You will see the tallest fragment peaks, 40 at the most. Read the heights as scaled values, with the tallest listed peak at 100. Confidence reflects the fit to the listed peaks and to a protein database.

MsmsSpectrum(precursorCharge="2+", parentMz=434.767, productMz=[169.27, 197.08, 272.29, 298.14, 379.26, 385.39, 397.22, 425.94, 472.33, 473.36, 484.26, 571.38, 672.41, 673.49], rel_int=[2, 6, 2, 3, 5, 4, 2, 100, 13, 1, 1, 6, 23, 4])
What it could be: unidentified

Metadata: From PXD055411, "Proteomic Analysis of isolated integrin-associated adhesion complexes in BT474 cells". Organism of origin: Homo sapiens. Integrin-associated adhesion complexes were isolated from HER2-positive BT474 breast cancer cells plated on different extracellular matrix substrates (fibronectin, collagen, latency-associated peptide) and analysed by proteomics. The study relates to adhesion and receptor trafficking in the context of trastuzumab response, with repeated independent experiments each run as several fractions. Sample details: strain: BT474; material: isolated integrin-associated adhesion complexes. Measurements were performed with LTQ FT as the instrument. Low-resolution MS/MS; allow 0.5 m/z on fragment masses.